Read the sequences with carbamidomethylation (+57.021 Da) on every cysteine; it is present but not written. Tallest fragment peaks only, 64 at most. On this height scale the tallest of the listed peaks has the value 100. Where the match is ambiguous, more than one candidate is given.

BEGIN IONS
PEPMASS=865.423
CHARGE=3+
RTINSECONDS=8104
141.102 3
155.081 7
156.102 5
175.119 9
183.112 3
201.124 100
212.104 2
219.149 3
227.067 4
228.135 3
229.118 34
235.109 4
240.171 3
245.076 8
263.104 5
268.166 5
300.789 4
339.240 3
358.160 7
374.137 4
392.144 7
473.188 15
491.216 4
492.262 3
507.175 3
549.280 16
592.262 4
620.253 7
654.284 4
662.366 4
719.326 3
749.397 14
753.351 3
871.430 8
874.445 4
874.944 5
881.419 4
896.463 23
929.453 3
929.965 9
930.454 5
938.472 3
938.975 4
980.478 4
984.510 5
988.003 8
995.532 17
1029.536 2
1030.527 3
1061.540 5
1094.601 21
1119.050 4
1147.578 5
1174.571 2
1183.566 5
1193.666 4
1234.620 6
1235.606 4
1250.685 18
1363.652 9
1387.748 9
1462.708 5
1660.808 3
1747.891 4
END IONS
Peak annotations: 175.119 [y(1)] | 201.124 [a(2)] | 227.067 [int. ED-H2O] | 228.135 [int. VQ] | 229.118 [b(2)] | 235.109 [int. FS] | 245.076 [int. ED] | 263.104 [int. DF] | 358.160 [b(3)] | 374.137 [int. EDF-H2O] | 392.144 [int. EDF] | 473.188 [b(4)] | 491.216 [int. EDFV] | 492.262 [y(4)] | 549.280 [y(5)] | 592.262 [a(5)] | 620.253 [b(5)] | 662.366 [y(6)] | 719.326 [b(6)] | 749.397 [y(7)] | 874.445 [y(17) 2+] | 874.944 [y(17) 2+ isotope] | 896.463 [y(8)] | 929.965 [y(18)-NH3 2+] | 938.472 [y(18) 2+] | 938.975 [y(18) 2+ isotope] | 988.003 [y(19) 2+] | 995.532 [y(9)] | 1061.540 [y(20) 2+] | 1094.601 [y(10)] | 1119.050 [y(21) 2+] | 1174.571 [y(22)-H2O 2+] | 1183.566 [y(22) 2+] | 1193.666 [y(11)] | 1250.685 [y(12)] | 1387.748 [y(13)] | 1747.891 [y(17)]
Sequence: DIEDFVQSSGEHGVVVFSLGSMVR
Confidence: 0.99
Elemental formula: C113H176N30O38S
Theoretical neutral mass: 2593.2483 Da
Explained intensity: 78%
Bonds covered: 17 of 23
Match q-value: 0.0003
Measured neutral mass: 2593.247 Da
Order not shown by the fragments: D1-I2, S8-E11, S21-V23

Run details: Source organism: Rattus norvegicus. Liver homogenized in sodium deoxycholate buffer, reduced/alkylated (TCEP, chloroacetamide), trypsin digested, SDB-RPS StageTip cleanup; nanoLC C18 120 min gradient, Q Exactive HF-X DDA top20 HCD positive mode; MaxQuant LFQ. Conditions of this sample: strain: Sprague-Dawley; material: liver; treatment: disulfiram; dose: 100 mg/kg body weight; medium: standard diet; time: 12 weeks. Enzyme: trypsin. MS2 fragmentation method: HCD.